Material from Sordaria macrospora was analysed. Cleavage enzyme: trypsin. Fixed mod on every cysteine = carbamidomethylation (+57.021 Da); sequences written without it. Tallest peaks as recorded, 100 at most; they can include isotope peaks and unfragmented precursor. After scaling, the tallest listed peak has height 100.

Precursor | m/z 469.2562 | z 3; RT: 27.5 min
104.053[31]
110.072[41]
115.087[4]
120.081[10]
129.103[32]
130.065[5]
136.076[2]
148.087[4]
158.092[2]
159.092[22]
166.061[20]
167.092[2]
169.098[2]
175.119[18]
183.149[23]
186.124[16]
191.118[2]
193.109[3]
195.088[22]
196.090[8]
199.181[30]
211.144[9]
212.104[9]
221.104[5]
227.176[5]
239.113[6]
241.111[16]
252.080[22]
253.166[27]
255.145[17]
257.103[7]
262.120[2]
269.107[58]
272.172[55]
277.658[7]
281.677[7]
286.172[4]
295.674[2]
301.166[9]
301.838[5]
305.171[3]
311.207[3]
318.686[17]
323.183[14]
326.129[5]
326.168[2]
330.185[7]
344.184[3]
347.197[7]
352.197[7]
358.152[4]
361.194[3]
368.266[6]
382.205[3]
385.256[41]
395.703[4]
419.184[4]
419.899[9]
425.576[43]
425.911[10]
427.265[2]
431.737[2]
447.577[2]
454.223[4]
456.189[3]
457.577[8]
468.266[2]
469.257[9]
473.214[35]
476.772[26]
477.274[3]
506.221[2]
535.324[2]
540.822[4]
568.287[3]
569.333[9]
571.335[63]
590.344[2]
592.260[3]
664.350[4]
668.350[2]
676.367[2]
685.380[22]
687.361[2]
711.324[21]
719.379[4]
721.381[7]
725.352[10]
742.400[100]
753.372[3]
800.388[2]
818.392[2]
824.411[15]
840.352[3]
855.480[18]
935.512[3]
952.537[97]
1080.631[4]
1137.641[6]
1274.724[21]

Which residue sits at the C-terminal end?
Arginine, i.e. R.

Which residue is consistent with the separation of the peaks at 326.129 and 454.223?
A difference of 128.094 is observed; it matches lysine (K), residue mass 128.095.

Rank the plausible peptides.
MHGKPIGNWLPR
How sure: confident

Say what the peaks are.
y1 +R = 175.119; y2 +P = 272.172; y3 +L = 385.256; y4 +W = 571.335; y4^2 = 286.172; y5 +N = 685.380; y6 +G = 742.400; y7 +I = 855.480; y8 +P = 952.537; y8^2 = 476.772; y9 +K = 1080.631; y9^2 = 540.822; y10^2 +G = 569.333; y11^3 +H = 425.576; b2 +MH = 269.107; b3 +G = 326.129; b4 +K = 454.223; b7 +PIG = 721.381; b7^2 = 361.194; y1-17 = 158.092; y2-17 = 255.145; y4-17^2 = 277.658; y5-17 = 668.350; y8-17 = 935.512; b8-17 = 818.392; a2 = 241.111; precursor^3 = 469.257; int(HG-28) = 167.092; int(PI-28) = 183.149; int(GK) = 186.124; int(HG) = 195.088; int(PI) = 211.144; int(HGK) = 323.183; int(GNW) = 358.152; int(PIGNW) = 568.287; M immonium = 104.053; H immonium = 110.072; W immonium = 159.092; int(HG) M+1 = 196.090; y11^3 M+1 = 425.911; y8^2 M+1 = 477.274